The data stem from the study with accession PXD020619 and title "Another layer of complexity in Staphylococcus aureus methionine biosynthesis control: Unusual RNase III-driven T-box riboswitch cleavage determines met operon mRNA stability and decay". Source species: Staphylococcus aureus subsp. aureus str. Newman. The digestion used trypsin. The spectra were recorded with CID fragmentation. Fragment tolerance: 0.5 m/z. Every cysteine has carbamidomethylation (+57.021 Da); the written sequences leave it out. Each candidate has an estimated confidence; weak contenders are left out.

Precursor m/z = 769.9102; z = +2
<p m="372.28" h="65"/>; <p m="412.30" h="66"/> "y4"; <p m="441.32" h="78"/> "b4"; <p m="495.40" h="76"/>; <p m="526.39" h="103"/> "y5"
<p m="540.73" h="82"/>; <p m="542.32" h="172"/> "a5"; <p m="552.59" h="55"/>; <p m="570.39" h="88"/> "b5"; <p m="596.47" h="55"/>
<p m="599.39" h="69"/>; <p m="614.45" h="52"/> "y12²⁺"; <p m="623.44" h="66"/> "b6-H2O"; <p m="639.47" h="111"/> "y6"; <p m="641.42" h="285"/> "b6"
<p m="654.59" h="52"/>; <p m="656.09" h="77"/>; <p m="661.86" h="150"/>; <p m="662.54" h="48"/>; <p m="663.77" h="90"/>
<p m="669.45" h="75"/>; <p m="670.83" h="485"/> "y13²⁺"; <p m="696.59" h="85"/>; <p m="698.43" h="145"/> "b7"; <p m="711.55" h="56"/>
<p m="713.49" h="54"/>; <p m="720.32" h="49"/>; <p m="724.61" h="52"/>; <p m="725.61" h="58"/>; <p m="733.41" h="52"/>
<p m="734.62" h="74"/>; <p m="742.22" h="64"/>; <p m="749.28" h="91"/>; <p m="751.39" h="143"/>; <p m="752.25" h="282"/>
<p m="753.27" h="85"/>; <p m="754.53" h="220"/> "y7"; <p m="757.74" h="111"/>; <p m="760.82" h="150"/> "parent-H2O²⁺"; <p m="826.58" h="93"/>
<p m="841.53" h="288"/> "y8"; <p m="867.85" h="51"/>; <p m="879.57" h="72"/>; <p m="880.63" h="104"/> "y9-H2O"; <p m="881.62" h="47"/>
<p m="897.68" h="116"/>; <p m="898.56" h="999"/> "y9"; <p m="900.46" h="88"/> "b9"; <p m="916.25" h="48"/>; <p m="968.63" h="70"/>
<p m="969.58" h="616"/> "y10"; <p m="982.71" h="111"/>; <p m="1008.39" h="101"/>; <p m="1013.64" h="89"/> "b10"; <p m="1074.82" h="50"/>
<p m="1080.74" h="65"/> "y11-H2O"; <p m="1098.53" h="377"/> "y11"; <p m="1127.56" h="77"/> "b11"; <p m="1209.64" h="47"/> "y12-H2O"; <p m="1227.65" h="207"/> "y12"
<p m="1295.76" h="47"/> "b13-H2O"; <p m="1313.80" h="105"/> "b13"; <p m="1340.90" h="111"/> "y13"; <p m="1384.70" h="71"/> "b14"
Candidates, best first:
  VVLEEAGSDLNSVAK(+8.01): 0.99
Mods: a heavy SILAC label on K15; Calculated mass: 1537.8079 Da; Mass error: -1.3 ppm; Cleavages seen: 12 of 14; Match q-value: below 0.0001; Protein: Uncharacterized protein (NWMN_0460, A0A0H3K748); Neutral mass: 1537.806 Da; Residues the ladder does not order: S12-V13